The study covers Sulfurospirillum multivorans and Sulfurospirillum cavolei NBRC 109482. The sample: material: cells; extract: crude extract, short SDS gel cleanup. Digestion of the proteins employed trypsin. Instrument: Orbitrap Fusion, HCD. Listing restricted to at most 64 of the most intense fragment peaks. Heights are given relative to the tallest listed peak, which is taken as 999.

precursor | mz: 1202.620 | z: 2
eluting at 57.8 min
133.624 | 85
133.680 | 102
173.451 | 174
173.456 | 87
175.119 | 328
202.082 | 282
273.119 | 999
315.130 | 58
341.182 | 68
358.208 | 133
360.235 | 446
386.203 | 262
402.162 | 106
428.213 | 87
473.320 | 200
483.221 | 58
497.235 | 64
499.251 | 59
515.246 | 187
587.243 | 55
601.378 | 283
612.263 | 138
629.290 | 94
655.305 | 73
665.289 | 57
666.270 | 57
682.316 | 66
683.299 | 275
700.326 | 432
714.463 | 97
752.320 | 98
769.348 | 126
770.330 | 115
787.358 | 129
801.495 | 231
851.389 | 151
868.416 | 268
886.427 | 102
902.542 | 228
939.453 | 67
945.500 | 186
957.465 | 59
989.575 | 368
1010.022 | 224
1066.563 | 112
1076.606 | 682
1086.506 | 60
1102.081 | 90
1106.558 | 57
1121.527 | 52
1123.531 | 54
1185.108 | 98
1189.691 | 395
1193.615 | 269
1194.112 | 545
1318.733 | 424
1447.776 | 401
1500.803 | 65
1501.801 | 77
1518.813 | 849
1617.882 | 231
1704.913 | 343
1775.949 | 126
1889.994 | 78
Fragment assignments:
175.119	y1
202.082	b2
273.119	b3
315.130	internal-ENA
358.208	a4
360.235	y3
386.203	b4
402.162	internal-ENAS
428.213	internal-NAIE
473.320	y4
497.235	b5-H2O
515.246	b5
601.378	y5
612.263	b6-NH3
629.290	b6
682.316	b7-H2O
683.299	b7-NH3
700.326	b7
714.463	y6
769.348	b8-H2O
770.330	b8-NH3
787.358	b8
801.495	y7
868.416	b9-H2O
886.427	b9
902.542	y8
939.453	b10-H2O
945.500	y18(2+)
957.465	b10
989.575	y9
1010.022	y19(2+)
1066.563	y20(2+)
1076.606	y10
1086.506	b11
1102.081	y21(2+)
1106.558	b22-H2O(2+)
1189.691	y11
1193.615	prec-H2O(2+)
1194.112	prec-NH3(2+)
1318.733	y12
1447.776	y13
1500.803	y14-H2O
1501.801	y14-H2O+i
1518.813	y14
1617.882	y15
1704.913	y16
1775.949	y17
1889.994	y18
Proposed peptides:
* SNAIENASVAEELSSTSLQIGKR	medium
* SNALENASVAEELSSTSLQIGKR	very low